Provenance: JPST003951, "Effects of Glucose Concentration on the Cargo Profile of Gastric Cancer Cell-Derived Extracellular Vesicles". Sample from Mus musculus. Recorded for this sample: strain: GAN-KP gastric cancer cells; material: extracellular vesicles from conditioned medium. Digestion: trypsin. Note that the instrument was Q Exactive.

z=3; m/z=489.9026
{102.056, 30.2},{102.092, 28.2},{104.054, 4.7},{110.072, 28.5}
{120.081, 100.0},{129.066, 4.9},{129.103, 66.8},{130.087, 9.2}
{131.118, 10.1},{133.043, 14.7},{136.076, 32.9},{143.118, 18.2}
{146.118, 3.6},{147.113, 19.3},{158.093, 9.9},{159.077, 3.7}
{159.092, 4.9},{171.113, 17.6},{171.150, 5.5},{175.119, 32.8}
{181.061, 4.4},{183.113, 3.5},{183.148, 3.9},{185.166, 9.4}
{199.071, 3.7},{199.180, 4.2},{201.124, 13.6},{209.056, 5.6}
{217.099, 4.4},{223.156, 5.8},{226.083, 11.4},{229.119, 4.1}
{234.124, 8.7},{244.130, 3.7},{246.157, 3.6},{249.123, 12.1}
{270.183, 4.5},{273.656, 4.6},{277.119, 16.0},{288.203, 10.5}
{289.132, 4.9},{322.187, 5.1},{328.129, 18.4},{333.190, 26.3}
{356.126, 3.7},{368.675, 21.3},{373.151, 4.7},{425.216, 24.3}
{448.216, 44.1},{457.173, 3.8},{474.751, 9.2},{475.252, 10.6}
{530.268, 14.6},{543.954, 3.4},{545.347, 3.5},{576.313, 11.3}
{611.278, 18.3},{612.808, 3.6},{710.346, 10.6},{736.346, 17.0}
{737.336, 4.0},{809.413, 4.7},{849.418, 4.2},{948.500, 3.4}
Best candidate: ENFEVLC(+57.02)KDGTR
How sure: very strong
Precursor error: +2.4 ppm; Backbone bonds with an ion: 8 of 11; Protein match: Serotransferrin (TF, Q29443); Position in protein: 583-594; Species: Bos taurus; Precursor neutral mass: 1466.686 Da; Stretches of unproven order: E1-N2, F3-E4, G10-T11
Explained peaks:
m/z 120.081: immonium F
m/z 448.216: y4
m/z 175.119: y1
m/z 102.056: a1
m/z 333.190: y3
m/z 425.216: y7(2+)
m/z 368.675: y6(2+)
m/z 736.346: y6
m/z 277.119: int. FE
m/z 133.043: immonium C(cam)
m/z 530.268: y9-H2O(2+)
m/z 201.124: int. EV-CO
m/z 249.123: int. FE-CO
m/z 226.083: b2-H2O
m/z 576.313: y5
m/z 475.252: y8(2+) M+1
m/z 158.093: y1-NH3
m/z 474.751: y8(2+)
m/z 289.132: int. C(+57.02)K
m/z 373.151: b3-H2O
m/z 849.418: y7
m/z 229.119: int. EV
m/z 244.130: int. KD
m/z 159.077: int. GT
m/z 612.808: y10(2+)
m/z 948.500: y8